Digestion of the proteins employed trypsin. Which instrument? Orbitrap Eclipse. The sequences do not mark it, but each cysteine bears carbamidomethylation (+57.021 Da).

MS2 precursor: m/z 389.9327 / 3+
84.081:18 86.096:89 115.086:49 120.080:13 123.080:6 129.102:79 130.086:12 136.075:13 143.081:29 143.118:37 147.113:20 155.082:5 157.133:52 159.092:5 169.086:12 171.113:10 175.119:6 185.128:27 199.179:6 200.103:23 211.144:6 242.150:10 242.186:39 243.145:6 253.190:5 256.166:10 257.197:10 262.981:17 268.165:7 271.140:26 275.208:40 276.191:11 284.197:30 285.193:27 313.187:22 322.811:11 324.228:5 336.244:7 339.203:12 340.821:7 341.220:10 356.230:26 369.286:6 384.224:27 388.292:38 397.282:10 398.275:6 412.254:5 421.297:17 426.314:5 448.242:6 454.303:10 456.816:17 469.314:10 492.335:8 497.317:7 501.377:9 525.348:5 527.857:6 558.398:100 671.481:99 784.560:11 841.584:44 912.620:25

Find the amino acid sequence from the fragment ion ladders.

The neutral mass is 1166.776 Da for the 3+ precursor at m/z 389.9327.

Starting from water plus a proton (19.018), the y series reads from the C-terminus:
y1 147.113: +128.095 = K
y2 275.208: +128.095 = K
y3 388.292: +113.084 = L/I
y4 501.377: +113.085 = L/I
y5 558.398: +57.021 = G
y6 671.481: +113.083 = L/I
y7 784.560: +113.079 = L/I
y8 841.584: +57.024 = G
y9 912.620: +71.036 = A
Taking the last y ion from MH+ leaves 255.16 = a gap that fits R + V (order open)

From the N-terminus, the b series, with one proton (1.007) as its origin:
b2 185.128: +184.121 = a gap that fits A + L/I (order open)
b3 256.166: +71.038 = A
b 384.224: +128.058 = a gap that fits Q, or A + G (order open)

So far the sequence reads [184.121 Da]AAGLLGLLKK, with masses in place of the unread parts. L is written for L/I.

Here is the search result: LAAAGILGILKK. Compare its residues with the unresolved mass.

184.121 Da is LA, whose residues add up to 184.121.
Its calculated mass is 1166.775 Da, and the precursor gives 1166.776.

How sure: almost certain
Matched peaks: 558.398 = y5+ | 671.481 = y6+ | 86.096 = immonium L/I | 129.102 = y1-H2O+ | 157.133 = a2+ | 115.086 = int AA-CO | 841.584 = y8+ | 275.208 = y2+ | 242.186 = int LK | 388.292 = y3+ | 143.118 = int GI-CO | 284.197 = int GIL | 143.081 = int AA | 384.224 = b5+ | 185.128 = b2+ | 356.230 = a5+ | 271.140 = int AAAG | 912.620 = y9+ | 200.103 = int AAG | 313.187 = int AAGI | 147.113 = y1+ | 84.081 = immonium K-NH3 | 456.816 = y9++ | 421.297 = y8++ | 130.086 = y1-NH3+ | 784.560 = y7+ | 242.150 = int AGI | 341.220 = int GILG | 397.282 = int ILGI | 257.197 = y2-H2O+ | 256.166 = b3+ | 171.113 = int GI | 501.377 = y4+ | 492.335 = y10++ | 336.244 = y6++ | 527.857 = y11++